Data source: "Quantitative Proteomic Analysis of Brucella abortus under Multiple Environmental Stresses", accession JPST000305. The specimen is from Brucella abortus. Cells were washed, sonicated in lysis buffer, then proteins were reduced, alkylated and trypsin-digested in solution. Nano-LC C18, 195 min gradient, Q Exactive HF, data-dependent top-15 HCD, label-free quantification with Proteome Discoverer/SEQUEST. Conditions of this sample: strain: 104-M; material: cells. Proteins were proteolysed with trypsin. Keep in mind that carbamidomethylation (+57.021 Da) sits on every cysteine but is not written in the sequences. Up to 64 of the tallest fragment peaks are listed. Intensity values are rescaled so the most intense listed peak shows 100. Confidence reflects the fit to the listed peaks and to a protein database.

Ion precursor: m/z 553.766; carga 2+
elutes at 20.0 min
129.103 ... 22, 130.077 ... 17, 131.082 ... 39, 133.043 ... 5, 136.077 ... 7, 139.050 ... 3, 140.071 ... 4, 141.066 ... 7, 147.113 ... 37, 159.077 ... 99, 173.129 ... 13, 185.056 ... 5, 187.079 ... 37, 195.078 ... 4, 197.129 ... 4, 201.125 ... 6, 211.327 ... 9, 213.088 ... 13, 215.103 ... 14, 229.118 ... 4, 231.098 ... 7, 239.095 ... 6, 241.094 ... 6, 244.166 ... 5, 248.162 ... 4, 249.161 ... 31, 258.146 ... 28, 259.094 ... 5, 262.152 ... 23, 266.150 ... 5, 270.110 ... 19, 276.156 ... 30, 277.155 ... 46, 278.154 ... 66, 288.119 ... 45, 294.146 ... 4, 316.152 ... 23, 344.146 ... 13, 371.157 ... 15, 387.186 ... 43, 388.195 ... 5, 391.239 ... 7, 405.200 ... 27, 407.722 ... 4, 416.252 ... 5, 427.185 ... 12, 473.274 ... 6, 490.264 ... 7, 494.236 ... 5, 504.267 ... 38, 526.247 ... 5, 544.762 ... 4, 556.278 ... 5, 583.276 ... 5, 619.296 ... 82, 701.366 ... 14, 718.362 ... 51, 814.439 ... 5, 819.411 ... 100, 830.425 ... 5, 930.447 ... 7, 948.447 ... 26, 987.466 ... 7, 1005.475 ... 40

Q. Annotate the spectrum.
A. 147.11 = y1 +K; 276.16 = y2 +E; 405.20 = y3 +E; 504.27 = y4 +V; 619.30 = y5 +D; 718.36 = y6 +V; 819.41 = y7 +T; 948.45 = y8 +E; 1005.48 = y9 +G; 159.08 = b2 +TG; 288.12 = b3 +E; 129.10 = y1-18; 258.15 = y2-18; 387.19 = y3-18; 930.45 = y8-18; 987.47 = y9-18; 494.24 = y9-18^2; 141.07 = b2-18; 270.11 = b3-18; 371.16 = b4-18; 131.08 = a2; 544.76 = parent-18^2; 173.13 = internal-TV-28; 201.13 = internal-TV; 213.09 = internal-ET-18; 215.10 = internal-VD; 229.12 = internal-VE; 231.10 = internal-ET; 259.09 = internal-EE; 316.15 = internal-TVD; 344.15 = internal-DVE

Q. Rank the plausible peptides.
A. TGETVDVEEK
Match confidence: high, 99%

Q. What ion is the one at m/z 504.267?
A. The identity of the m/z 504.267 peak is y4: the last 4 residues (VEEK), charge 1+.

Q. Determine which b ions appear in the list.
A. b2 and b3.

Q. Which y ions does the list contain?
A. y1, y2, y3, y4, y5, y6, y7, y8 and y9.

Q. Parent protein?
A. Integration host factor subunit beta (ihfB, Q57FM3), residues 66 to 75.